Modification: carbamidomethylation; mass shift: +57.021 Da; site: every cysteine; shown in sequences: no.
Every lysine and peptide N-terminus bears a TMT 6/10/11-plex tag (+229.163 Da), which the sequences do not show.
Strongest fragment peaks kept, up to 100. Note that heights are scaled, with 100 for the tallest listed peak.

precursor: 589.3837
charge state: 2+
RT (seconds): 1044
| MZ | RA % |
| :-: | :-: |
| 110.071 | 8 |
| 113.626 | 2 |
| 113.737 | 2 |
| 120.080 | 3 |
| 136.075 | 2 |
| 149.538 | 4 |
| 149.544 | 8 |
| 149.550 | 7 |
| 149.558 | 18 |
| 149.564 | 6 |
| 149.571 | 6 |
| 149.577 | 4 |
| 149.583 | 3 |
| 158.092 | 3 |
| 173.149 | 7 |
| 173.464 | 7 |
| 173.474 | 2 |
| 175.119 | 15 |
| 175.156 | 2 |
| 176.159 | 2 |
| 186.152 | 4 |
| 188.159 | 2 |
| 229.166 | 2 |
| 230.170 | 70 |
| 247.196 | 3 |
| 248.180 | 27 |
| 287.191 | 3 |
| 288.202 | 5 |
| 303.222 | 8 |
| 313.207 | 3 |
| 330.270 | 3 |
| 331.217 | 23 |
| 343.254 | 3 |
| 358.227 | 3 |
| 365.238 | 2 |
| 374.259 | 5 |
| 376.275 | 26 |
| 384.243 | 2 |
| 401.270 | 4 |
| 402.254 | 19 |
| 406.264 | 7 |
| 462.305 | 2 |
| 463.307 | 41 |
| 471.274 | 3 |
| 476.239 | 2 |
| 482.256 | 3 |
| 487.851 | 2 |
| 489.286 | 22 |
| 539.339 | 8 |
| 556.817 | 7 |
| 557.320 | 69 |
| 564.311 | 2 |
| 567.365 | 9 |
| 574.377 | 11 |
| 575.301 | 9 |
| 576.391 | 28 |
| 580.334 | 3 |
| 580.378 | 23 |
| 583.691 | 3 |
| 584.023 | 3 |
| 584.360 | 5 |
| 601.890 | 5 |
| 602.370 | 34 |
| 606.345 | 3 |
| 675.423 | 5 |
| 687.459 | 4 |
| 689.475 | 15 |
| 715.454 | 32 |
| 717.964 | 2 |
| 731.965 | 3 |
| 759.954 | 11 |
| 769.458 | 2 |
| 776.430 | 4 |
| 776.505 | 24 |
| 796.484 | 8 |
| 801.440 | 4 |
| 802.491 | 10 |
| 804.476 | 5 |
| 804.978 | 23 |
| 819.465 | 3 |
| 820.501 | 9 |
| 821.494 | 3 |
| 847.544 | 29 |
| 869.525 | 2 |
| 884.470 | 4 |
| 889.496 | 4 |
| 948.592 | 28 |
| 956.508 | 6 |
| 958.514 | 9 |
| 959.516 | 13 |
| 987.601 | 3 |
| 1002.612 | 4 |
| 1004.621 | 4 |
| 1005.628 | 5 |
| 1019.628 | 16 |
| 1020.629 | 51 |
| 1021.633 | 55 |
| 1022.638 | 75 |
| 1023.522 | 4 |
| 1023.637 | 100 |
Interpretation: TASIISK, medium, 65% / TASLISK, very low, 25%
I/L variants: identical fragment masses.
Identified fragments for the leading candidate: 376.275 = y1, 463.307 = y2, 576.391 = y3, 689.475 = y4, 776.505 = y5, 847.544 = y6, 331.217 = b1, 402.254 = b2, 489.286 = b3, 602.370 = b4, 715.454 = b5, 802.491 = b6, 384.243 = b2-H2O, 471.274 = b3-H2O, 584.360 = b4-H2O, 303.222 = a1, 374.259 = a2, 574.377 = a4, 687.459 = a5, 580.378 = precursor-H2O++, 230.170 = whole tag

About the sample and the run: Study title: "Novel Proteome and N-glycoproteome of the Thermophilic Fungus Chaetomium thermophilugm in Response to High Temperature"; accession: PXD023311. organism=Thermochaetoides thermophila. Sample details: strain: CGMCC 3.17990; material: mycelium; medium: CCM medium; time: 3 days growth; temperature: 30, 50 and 55 °C mixed in one TMT set; fraction: 4. Peptides were produced with trypsin as the protease. The spectra come from Q Exactive Plus, and fragmentation was by HCD.